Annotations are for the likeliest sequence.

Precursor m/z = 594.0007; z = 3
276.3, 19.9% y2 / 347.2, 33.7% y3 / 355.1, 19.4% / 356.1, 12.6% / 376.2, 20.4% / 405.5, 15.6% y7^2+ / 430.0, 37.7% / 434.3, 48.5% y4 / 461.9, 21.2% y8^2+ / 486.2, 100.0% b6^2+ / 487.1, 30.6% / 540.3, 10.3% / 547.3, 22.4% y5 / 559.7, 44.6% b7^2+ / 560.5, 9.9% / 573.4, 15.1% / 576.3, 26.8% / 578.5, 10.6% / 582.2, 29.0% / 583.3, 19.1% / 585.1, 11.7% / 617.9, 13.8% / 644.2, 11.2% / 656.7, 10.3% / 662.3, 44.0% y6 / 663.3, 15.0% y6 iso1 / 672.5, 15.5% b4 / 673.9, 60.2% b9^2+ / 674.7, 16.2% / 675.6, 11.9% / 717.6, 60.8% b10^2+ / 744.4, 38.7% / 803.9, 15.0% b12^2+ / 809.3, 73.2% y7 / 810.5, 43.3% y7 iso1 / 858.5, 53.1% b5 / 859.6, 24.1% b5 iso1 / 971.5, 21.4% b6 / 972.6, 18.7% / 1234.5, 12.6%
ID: (+229.16)-LIDTWLFDLSATR (prob. 0.99)
PTMs: a TMT 6/10/11-plex tag on the N-terminus | Chemical formula: C80[13C]4H131N18[15N]O23 | Theoretical neutral mass: 1778.9770 Da | Precursor error: +1.8 ppm | Cleavages seen: 9 of 12 | Precursor neutral mass: 1778.980 Da | Residues whose order the peaks leave open: L1-T4

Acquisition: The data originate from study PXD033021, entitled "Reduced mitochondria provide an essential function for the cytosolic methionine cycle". Sample from Paratrimastix pyriformis. Conditions of this sample: material: cells; tmt channels: differential centrifugation subcellular fractions (LOPIT). Digest: trypsin. The mass spectrometer used was Orbitrap Fusion, with CID as the fragmentation method. Fragment masses are of low resolution, good to about 0.5 m/z.